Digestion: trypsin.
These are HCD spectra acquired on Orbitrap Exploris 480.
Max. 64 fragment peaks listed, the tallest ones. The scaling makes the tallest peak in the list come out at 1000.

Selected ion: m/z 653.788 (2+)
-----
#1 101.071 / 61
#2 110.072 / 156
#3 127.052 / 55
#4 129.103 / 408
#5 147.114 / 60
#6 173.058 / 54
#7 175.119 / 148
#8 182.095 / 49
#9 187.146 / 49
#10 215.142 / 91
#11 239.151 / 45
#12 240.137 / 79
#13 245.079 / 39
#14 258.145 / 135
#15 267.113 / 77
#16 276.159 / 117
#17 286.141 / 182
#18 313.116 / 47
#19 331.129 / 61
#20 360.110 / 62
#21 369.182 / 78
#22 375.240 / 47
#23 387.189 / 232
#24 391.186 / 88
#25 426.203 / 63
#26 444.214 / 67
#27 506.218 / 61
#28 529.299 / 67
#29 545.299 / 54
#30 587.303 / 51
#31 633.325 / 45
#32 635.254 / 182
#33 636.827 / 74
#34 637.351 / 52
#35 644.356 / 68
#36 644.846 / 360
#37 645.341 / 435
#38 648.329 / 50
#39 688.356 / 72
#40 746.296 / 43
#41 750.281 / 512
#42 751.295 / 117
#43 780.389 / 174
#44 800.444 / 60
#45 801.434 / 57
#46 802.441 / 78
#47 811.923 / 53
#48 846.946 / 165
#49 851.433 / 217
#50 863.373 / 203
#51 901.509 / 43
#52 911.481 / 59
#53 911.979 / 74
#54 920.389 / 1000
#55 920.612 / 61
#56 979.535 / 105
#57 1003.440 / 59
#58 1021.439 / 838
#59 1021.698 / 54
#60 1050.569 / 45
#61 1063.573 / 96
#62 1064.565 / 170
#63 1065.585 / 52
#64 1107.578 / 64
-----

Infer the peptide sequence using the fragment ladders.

The 2+ precursor at m/z 653.788 corresponds to a neutral mass of 1305.561 Da.

y series, C-terminal end first, starting from the mass of water plus a proton (19.018):
y1 147.114: +128.096 = K
y2 276.159: +129.045 = E
y3 391.186: +115.027 = D
y4 506.218: +115.032 = D
y5 635.254: +129.036 = E
y6 750.281: +115.027 = D
y7 863.373: +113.092 = L/I
y8 920.389: +57.016 = G
y9 1021.439: +101.050 = T
The whole peptide (MH+) lies 285.13 above the last y ion, matching possibly E + R, or V + W (order not shown)

We read the b series from the N-terminus, starting from a proton (1.007):
b2 173.058: +172.051 = possibly D + G (order not shown)
b3 286.141: +113.083 = L/I
b4 387.189: +101.048 = T
b5 444.214: +57.025 = G

Reading, N- to C-terminus: [gap 172.051]LTGLDEDDEK (unresolved stretches are given as masses). Each L may be isoleucine.

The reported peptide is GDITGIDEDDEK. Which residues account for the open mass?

The gap of 172.051 is GD, calculated 172.048.
Calculated mass 1305.557 Da; observed 1305.561 Da.

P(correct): 99%
Fragment matches: y1-18 at 129.103, y1 at 147.114, b2 at 173.058, int. IT-28 at 187.146, int. IT at 215.142, int. DE at 245.079, a3 at 258.145, y2 at 276.159, b3 at 286.141, b4-18 at 369.182, b4 at 387.189, y3 at 391.186, b5-18 at 426.203, b5 at 444.214, y4 at 506.218, y5 at 635.254, y6 at 750.281, y7 at 863.373, y8 at 920.389, y9-18 at 1003.440, y9 at 1021.439
Likely co-fragmented peptide: QAQKAFEELSR (2+, m/z 653.85): y1 at 175.119, y3 at 375.240, y5 at 633.325, y6 at 780.389, y7 at 851.433